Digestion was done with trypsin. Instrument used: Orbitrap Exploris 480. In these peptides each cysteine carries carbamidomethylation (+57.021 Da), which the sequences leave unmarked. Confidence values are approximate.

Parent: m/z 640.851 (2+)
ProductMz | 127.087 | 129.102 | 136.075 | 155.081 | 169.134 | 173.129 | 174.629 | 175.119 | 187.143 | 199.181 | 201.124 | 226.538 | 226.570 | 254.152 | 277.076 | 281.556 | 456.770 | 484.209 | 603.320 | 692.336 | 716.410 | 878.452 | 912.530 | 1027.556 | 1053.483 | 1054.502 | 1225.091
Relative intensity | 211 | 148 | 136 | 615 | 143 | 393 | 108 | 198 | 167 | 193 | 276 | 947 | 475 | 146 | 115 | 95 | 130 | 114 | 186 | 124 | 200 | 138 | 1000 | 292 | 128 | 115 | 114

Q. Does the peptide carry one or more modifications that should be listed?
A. No, none.

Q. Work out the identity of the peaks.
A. a2 127.087, b2 155.081, y1 175.119, b3 254.152, y9^2 456.770, y6 603.320, y7 716.410, y9 912.530, y10 1027.556

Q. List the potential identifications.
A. GPVDPVLQSAAAR
Certainty: confident
Also possible: none

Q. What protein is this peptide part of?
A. Aldo/keto reductase (DAEQUDRAFT_764874, A0A165QZP5, Daedalea quercina), residues 200 to 212; number of other genes with the same peptide: 1.

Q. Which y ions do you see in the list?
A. y1, y6, y7, y9 and y10.